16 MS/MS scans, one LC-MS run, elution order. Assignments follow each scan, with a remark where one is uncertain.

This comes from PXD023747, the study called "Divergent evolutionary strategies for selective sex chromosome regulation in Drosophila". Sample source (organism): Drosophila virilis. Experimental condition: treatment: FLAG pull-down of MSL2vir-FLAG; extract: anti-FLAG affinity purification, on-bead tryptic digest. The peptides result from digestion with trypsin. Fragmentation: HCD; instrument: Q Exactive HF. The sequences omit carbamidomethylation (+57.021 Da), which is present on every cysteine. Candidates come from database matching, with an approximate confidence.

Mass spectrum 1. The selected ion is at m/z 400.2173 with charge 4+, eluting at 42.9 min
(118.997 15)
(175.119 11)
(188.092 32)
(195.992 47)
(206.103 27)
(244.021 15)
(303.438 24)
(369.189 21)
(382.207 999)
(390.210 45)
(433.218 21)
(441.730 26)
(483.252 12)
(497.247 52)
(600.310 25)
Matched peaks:
175.12 y1 +R
390.21 y3 +QS
600.31 b6
369.19 b7++ +H
433.22 b9++ +AG
497.25 b10++ +Q
Best match: RADGTVHAGQVLQSR with an M+3 precursor
Match probability: 90%

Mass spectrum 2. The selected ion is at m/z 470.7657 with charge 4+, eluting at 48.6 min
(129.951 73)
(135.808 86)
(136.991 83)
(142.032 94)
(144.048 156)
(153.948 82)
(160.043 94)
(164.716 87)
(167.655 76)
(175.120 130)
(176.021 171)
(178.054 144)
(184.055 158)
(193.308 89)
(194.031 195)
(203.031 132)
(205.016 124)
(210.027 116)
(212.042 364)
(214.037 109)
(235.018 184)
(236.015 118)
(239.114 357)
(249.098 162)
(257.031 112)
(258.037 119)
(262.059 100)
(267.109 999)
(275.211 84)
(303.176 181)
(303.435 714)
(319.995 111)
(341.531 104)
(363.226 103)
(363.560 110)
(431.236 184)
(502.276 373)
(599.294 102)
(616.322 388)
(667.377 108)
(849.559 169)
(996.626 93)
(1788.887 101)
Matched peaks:
175.12 y1 +R
303.18 y2 +Q
431.24 y3 +Q
502.28 y4 +A
616.32 y5 +N
267.11 b2 +HE
599.29 y5-NH3
249.10 b2-H2O
239.11 a2
Best match: HEPAKPKLTLFNAQQR with an M+2 precursor
Match probability: 90%

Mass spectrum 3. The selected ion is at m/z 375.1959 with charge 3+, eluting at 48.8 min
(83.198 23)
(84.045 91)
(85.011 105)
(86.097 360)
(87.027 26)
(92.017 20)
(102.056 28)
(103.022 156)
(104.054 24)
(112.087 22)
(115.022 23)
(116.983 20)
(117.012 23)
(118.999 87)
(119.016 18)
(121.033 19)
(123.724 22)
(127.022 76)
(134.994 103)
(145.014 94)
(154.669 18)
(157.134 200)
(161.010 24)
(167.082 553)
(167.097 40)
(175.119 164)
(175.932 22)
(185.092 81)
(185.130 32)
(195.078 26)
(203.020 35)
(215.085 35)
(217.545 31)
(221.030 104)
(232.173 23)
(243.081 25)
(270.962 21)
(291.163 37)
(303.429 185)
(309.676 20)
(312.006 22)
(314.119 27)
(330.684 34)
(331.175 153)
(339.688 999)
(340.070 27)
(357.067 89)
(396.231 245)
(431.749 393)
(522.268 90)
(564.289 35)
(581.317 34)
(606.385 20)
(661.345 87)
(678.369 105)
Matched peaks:
175.12 y1 +R
581.32 y4 +SYR
291.16 y4++
678.37 y5 +P
339.69 y5++
396.23 y6++ +L
431.75 y7++ +A
564.29 y4-NH3
661.35 y5-NH3
330.68 y5-H2O++
331.18 y5-NH3++
243.08 b2-H2O
314.12 b3-H2O
102.06 a1
157.13 internal AL-CO
167.08 internal PS-H2O
185.09 internal PS
185.13 internal AL
84.05 imm. E-H2O
86.10 imm. L/I
104.05 imm. M
112.09 imm. R-NH3
Best match: EMALPSYRR with an M+1 precursor
Match probability: 99%

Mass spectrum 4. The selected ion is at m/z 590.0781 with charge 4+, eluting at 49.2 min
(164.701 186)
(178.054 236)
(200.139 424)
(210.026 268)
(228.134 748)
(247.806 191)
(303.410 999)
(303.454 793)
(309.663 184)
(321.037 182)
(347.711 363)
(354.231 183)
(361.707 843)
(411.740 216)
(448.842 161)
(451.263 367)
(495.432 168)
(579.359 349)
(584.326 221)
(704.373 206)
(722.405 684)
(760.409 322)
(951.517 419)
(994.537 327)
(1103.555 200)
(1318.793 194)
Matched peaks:
451.26 y3 +LYR
579.36 y4 +K
354.23 y5++ +K
411.74 y6++ +D
994.54 y8 +GD
704.37 y13++
722.41 b6
361.71 b6++
Best match: IFRPAHVQGATAIGDDKKLYR with an M+1 precursor
Match probability: 90%

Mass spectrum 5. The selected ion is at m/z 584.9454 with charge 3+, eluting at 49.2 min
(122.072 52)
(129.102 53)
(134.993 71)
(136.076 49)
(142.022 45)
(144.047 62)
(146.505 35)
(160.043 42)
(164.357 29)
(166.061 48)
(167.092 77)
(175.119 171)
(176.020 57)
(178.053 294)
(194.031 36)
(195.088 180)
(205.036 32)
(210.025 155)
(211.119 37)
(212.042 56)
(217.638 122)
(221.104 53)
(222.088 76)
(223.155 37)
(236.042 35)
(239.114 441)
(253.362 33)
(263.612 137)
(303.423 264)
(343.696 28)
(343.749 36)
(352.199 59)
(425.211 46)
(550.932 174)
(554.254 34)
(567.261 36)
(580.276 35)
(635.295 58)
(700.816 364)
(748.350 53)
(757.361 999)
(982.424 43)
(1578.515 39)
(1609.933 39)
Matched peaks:
175.12 y1 +R
425.21 y3 +SY
554.25 y4 +E
635.30 y10++
700.82 y11++ +M
757.36 y12++ +L
239.11 b2 +TH
352.20 b3 +L
748.35 y12-H2O++
221.10 b2-H2O
211.12 a2
136.08 imm. Y
Best match: THLMMREGIEESYR with an M+1 precursor
Match probability: 90%

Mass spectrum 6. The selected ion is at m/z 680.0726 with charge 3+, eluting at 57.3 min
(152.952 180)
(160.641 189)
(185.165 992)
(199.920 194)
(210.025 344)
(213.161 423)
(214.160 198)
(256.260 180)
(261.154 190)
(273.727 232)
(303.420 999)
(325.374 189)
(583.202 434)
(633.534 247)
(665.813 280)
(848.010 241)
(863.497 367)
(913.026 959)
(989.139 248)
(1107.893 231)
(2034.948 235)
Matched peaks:
261.15 y3 +GGK
863.50 y16++
913.03 y17++ +V
213.16 b2 +VI
185.17 a2
Best match: VIVAVLNKENENIVKLGGK with an M+1 precursor
Match probability: 60%

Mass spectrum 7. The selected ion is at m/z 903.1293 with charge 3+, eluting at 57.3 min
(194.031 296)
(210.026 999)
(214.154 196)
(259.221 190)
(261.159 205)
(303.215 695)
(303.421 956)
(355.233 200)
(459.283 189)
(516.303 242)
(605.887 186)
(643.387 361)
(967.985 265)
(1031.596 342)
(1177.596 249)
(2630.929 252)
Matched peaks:
303.22 y2 +KR
643.39 y5 +PKD
1031.60 y8 +PYK
516.30 y8++
967.99 y15++
355.23 b3 +QLL
214.15 a2
Best match: QLLSCAVCCQLLNDPYKPKDKR with an M+1 precursor
Match probability: 60%

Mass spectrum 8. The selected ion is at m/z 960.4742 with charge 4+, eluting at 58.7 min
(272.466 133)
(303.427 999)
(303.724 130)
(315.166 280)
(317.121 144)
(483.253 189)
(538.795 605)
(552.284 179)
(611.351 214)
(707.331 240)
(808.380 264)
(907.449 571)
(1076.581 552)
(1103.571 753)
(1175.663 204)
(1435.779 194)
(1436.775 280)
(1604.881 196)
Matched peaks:
707.33 y6
808.38 y7 +T
907.45 y8 +V
1103.57 y10 +PV
552.28 y10++
1076.58 b9
538.80 b9++
1175.66 b10 +V
Best match: RHAQLLLEDVPEEQLQQQM(ox)ESSEPVVTSQTDTR with an M+1 precursor
Match probability: 55%

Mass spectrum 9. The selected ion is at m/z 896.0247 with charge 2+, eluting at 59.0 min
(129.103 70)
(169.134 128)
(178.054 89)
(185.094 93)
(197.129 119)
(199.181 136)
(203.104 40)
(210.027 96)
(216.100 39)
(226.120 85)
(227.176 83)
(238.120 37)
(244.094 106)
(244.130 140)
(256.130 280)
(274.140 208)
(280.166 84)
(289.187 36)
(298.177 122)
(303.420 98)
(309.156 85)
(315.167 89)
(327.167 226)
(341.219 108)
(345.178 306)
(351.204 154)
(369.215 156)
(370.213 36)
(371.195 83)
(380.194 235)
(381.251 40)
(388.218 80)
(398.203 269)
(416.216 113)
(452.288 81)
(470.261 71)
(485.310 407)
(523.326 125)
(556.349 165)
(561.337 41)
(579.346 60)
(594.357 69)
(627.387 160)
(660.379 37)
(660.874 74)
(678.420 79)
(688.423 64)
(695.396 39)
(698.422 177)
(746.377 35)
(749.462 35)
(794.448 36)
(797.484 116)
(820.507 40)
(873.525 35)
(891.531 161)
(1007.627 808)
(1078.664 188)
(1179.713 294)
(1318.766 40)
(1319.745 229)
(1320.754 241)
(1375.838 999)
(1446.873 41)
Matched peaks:
289.19 y3 +AAK
485.31 y5 +PV
556.35 y6 +A
627.39 y7 +A
698.42 y8 +A
797.48 y9 +V
1007.63 y11 +PL
1078.66 y12 +A
1179.71 y13 +T
1375.84 y15 +PV
688.42 y15++
1446.87 y16 +A
203.10 b2 +TT
274.14 b3 +A
345.18 b4 +A
416.22 b5 +A
129.10 y1-H2O
185.09 b2-H2O
256.13 b3-H2O
327.17 b4-H2O
398.20 b5-H2O
388.22 a5
169.13 internal PV-CO
197.13 internal PV
226.12 internal TAA-H2O
244.13 internal TAA
280.17 internal PVT-H2O
298.18 internal PVT
315.17 internal TAAA
369.22 internal APVT
381.25 internal APLV
452.29 internal PLVAA
523.33 internal PLVAAA
Best match: TTAAAPVTAPLVAAAPVAAK
Match probability: 99%

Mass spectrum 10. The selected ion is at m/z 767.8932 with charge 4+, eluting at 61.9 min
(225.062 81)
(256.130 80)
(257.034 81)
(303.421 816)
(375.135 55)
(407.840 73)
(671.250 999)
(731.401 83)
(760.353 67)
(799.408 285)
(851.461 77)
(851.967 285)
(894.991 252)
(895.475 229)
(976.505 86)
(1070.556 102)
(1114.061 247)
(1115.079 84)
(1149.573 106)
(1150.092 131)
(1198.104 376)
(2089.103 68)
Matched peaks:
851.46 y15++
894.99 y16++ +S
976.51 y17++ +Y
1070.56 y19++ +ST
1114.06 y20++ +S
1149.57 y21++ +A
1198.10 y22++ +P
256.13 internal PAS
375.14 internal MGGE
851.97 y15++ isotope
Best match: ALMGGELPASSTYSGALSYHYPQAGLIRR with an M+2 precursor
Match probability: 90%

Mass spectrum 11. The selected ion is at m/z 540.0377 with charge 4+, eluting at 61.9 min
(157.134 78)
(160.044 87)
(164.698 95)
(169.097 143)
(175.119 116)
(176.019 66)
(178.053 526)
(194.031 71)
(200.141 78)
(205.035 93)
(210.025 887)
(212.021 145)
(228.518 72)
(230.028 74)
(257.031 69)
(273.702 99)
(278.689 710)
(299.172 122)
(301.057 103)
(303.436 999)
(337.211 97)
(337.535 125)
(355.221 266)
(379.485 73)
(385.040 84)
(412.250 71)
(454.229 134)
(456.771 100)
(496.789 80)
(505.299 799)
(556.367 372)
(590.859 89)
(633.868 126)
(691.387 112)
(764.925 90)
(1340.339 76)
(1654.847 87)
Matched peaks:
175.12 y1 +R
556.37 y4 +PKR
278.69 y4++
456.77 y8++
505.30 y9++ +P
633.87 y12++ +SGL
691.39 y13++ +D
764.93 y14++ +F
299.17 b3 +ALN
412.25 b4 +I
496.79 y9-NH3++
157.13 a2
454.23 internal PAIGD
Best match: ALNISEFDSGLPAIGDPKRR with an M+1 precursor
Match probability: 60%
Other contenders: ALN(deam)ISEFDSGLPAIGDPKRR [25%]
The extra dalton could be deamidation or an isotope peak.

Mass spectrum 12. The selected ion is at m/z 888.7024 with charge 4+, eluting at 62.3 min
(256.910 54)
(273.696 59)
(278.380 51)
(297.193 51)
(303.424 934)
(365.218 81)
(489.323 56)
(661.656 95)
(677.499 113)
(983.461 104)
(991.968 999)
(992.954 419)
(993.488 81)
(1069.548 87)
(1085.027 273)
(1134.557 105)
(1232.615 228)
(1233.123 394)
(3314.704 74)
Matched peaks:
991.97 y17++
661.66 y17+++
1085.03 y19++ +SV
1134.56 y20++ +V
1232.62 y22++ +PV
993.49 y8-H2O
983.46 y17-NH3++
1069.55 b11-H2O
1233.12 y22++ isotope
Best match: QATATLVDSLSPVVSVPTQDISESNHRDNNVTR with an M+1 precursor
Match probability: 60%

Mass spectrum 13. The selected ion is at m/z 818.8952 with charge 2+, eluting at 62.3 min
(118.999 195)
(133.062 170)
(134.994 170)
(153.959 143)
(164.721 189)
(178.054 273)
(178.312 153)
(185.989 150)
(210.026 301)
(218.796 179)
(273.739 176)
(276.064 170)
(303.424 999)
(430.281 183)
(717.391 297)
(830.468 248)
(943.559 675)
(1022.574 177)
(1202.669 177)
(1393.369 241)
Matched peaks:
430.28 y4
717.39 y7 +ATD
830.47 y8 +L
943.56 y9 +L
1202.67 y11 +CV
276.06 b2 +DC
Best match: DCASCVLLATDVVGR with an M+1 precursor
Match probability: 90%

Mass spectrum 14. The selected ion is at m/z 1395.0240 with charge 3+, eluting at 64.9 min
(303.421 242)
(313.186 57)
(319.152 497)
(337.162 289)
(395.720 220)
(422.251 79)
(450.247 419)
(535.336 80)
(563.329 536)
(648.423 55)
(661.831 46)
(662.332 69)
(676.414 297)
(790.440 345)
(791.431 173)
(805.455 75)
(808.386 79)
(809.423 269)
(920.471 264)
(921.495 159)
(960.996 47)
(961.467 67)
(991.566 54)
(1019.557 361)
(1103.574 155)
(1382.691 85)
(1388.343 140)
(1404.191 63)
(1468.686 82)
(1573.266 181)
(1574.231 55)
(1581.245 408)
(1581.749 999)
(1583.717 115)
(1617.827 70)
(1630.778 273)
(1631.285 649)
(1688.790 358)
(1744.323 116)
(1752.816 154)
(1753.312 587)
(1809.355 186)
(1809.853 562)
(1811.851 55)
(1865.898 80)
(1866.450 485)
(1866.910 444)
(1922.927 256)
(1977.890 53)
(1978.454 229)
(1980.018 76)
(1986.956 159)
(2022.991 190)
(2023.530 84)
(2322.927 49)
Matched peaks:
790.44 y6
395.72 y6++
661.83 y11++
1617.83 y14 +PVV
809.42 y14++
1581.25 y27++
1630.78 y28++ +V
1752.82 y30++ +ED
1809.36 y31++ +L
1865.90 y32++ +L
337.16 b3 +HAQ
450.25 b4 +L
563.33 b5 +L
676.41 b6 +L
805.46 b7 +E
1019.56 b9 +DV
319.15 b3-H2O
422.25 a4
535.34 a5
648.42 a6
1388.34 precursor-NH3+++
313.19 internal AQL
662.33 y11++ isotope
1581.75 y27++ isotope
1631.29 y28++ isotope
1753.31 y30++ isotope
1809.85 y31++ isotope
Best match: HAQLLLEDVPEEQLQQQMESSEPVVTSQTDTRMNLR with an M+3 precursor
Match probability: 40%
Other contenders: HAQLLLEDVPEEQLQ(deam)QQMESSEPVVTSQTDTRMNLR with an M+2 precursor [15%]; HAQLLLEDVPEEQLQQ(deam)QMESSEPVVTSQTDTRMNLR with an M+2 precursor [10%]; HAQLLLEDVPEEQLQQQ(deam)MESSEPVVTSQTDTRMNLR with an M+2 precursor [10%]
The extra dalton could be deamidation or an isotope peak.

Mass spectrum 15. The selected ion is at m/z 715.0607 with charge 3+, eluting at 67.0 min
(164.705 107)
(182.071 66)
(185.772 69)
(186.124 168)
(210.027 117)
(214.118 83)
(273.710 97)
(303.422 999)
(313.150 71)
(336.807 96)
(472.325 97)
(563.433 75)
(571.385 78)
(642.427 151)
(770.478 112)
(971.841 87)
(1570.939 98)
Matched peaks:
472.33 y4
571.39 y5 +V
642.43 y6 +A
770.48 y8 +GA
214.12 b2 +NV
186.12 a2
Best match: NVLKFPSDEDLNGAAVALLR with an M+1 precursor
Match probability: 85%

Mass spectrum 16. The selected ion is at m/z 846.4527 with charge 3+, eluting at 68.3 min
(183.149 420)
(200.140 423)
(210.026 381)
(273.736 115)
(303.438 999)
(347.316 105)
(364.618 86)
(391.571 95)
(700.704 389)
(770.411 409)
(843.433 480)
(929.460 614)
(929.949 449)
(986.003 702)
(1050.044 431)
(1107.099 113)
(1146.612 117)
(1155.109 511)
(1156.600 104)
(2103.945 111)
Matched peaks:
843.43 y14++
929.46 y16++ +GD
986.00 y17++ +L
1050.04 y18++ +K
1155.11 y20++ +PI
770.41 y20+++
1146.61 y20-NH3++
200.14 a2
Best match: NIPIKLGDFSVIDTEFSSIRER with an M+1 precursor
Match probability: 60%